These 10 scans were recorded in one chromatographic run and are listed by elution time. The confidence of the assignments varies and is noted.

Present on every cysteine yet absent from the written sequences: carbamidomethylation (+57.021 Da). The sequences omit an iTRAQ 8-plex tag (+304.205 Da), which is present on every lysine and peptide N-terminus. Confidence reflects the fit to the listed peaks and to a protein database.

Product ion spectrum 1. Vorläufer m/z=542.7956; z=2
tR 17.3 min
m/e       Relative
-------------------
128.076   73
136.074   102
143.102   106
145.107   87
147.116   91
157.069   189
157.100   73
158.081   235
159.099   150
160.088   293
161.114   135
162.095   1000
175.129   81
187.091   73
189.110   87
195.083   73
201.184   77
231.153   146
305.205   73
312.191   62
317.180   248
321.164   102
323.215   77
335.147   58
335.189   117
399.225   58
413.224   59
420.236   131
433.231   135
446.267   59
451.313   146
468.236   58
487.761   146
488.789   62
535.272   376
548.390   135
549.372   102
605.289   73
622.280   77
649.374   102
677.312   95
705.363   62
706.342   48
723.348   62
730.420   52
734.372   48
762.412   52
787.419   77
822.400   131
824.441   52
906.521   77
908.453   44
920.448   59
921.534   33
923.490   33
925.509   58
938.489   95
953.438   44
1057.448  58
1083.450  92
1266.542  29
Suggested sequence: unidentified

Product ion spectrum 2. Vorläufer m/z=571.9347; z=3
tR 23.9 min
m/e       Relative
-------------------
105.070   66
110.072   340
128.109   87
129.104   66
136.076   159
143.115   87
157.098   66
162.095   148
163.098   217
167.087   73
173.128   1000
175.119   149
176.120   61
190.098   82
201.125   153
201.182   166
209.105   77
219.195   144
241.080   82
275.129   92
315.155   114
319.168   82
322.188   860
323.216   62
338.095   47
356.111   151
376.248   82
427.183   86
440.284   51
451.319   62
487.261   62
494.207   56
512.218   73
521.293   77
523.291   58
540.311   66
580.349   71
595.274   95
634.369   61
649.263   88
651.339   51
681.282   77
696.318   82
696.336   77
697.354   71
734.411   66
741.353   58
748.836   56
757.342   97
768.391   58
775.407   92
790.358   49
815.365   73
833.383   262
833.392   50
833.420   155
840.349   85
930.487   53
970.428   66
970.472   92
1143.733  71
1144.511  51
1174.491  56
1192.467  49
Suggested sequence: EASCSMTSFHPR (long shot)
Annotated peaks: 175.12: y1+, 970.43: b6+, 1192.47: y10-NH3+, 110.07: imm(H)

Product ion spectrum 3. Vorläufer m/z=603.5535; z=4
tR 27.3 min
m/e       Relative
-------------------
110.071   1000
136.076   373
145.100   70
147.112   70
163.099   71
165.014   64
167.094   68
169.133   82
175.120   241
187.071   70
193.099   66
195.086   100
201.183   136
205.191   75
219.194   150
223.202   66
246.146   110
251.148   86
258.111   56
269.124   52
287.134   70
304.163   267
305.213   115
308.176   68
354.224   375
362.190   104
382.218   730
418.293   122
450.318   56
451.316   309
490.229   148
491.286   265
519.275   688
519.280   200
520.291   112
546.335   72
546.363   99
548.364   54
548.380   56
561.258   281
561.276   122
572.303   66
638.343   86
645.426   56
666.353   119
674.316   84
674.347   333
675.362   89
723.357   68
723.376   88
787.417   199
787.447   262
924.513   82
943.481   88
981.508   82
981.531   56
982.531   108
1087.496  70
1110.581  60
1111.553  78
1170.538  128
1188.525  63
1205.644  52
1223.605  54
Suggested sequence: unassigned

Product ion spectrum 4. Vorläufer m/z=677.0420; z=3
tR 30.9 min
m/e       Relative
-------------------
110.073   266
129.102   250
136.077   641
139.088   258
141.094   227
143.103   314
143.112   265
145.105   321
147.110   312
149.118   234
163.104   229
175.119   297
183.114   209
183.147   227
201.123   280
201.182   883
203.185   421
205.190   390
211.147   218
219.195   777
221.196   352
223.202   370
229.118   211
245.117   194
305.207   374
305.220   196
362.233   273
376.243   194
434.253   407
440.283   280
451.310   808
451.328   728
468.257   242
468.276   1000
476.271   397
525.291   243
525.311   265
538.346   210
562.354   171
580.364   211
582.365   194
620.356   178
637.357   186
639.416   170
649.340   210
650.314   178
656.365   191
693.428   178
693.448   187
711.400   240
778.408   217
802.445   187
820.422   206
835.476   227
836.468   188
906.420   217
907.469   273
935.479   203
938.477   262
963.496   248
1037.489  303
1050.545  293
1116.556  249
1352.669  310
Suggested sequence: unassigned

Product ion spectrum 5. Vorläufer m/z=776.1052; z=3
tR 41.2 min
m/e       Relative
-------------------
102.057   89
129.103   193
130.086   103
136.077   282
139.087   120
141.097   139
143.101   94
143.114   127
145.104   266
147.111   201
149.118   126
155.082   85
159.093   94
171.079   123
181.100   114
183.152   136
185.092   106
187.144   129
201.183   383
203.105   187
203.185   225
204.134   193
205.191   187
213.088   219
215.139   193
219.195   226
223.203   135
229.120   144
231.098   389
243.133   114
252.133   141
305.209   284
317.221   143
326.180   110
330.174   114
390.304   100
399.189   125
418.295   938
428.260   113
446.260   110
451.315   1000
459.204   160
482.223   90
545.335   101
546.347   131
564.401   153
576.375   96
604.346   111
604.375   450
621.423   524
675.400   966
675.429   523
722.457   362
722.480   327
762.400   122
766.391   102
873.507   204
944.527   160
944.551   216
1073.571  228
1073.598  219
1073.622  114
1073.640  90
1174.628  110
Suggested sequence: IWAPTAETSTELTGLK (near certain)
Molecular formula: C91[13C]14H172N24[15N]2O32
Order not fixed by the main ion series: P4-T5, S9-L12
Annotated peaks: 451.32: y1+, 564.40: y2+, 621.42: y3+, 722.48: y4+, 418.30: b1+, 604.38: b2+, 675.40: b3+, 873.51: b5+, 944.55: b6+, 1073.60: b7+, 1174.63: b8+, 390.30: a1+, 576.38: a2+, 399.19: internal PTAE, 159.09: imm(W), 305.21: intact tag

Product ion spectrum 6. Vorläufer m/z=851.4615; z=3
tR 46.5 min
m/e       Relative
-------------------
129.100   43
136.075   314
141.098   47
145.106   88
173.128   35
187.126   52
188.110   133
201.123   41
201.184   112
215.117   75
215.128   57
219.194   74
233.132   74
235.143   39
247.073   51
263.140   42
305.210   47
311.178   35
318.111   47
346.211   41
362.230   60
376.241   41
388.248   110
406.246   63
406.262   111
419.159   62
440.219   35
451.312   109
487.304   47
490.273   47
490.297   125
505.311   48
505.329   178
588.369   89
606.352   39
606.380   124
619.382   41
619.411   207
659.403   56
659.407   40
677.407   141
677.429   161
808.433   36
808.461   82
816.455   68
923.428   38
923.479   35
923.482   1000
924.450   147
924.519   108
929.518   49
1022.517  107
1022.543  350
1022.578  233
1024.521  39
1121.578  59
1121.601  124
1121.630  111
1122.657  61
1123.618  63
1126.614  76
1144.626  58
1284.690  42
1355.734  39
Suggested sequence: ANPTQLNTVEFLWDPAK (long shot)
Annotated peaks: 451.31: y1+, 619.41: y3+, 490.30: b2+, 816.46: b5+, 929.52: b6+, 1144.63: b8+, 505.33: y2-NH3+, 1126.61: b8-H2O+, 1355.73: b10-NH3+

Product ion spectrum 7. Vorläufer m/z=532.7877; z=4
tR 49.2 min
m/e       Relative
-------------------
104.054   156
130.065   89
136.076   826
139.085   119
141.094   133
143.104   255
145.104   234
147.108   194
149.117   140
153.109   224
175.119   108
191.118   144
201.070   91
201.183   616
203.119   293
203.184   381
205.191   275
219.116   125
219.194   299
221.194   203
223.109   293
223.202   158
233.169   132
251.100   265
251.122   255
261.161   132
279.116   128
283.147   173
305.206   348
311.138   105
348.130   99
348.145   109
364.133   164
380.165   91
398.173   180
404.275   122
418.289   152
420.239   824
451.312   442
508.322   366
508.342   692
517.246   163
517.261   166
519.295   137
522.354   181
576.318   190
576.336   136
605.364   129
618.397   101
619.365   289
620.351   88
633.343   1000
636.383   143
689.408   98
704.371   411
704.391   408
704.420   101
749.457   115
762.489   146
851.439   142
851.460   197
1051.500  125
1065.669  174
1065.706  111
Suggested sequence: unidentified

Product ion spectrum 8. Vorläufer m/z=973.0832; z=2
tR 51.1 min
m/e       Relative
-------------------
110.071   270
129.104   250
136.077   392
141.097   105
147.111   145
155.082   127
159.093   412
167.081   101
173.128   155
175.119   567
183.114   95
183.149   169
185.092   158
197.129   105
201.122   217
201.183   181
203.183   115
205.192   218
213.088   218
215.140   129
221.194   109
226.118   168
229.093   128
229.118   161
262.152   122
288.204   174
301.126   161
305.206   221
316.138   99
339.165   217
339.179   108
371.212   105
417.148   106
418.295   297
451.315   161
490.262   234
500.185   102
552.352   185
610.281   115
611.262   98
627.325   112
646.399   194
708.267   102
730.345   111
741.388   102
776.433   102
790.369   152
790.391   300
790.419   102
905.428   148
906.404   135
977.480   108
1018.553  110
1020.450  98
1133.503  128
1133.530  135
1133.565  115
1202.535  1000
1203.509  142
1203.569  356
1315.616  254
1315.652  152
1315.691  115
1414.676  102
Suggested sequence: no reliable match

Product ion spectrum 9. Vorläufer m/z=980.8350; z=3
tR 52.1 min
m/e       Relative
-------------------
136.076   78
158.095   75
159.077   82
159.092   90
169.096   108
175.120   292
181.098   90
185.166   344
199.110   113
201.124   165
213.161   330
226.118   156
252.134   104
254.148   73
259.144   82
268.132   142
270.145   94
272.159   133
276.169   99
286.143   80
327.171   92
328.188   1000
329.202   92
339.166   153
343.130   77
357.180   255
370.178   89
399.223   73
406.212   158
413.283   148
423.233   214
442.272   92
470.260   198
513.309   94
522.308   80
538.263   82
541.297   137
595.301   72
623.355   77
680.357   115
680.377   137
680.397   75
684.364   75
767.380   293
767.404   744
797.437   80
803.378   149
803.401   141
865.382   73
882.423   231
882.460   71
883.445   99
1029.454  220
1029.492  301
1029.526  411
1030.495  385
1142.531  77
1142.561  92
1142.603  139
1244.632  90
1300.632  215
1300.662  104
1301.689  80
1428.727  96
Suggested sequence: unidentified

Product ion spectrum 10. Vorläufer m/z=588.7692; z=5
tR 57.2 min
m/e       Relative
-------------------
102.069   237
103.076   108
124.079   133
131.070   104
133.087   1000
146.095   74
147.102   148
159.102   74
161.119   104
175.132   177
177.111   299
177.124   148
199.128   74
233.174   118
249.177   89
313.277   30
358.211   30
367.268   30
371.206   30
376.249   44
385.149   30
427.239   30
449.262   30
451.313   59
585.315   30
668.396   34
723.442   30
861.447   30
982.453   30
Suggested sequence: no peptide assigned

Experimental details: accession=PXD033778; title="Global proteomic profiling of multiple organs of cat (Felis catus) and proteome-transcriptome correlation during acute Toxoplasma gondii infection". The analysed material came from Felis catus. Experimental condition: time: 7 days post-infection. Cleavage enzyme: trypsin. Measurements were performed with TripleTOF 5600 as the instrument.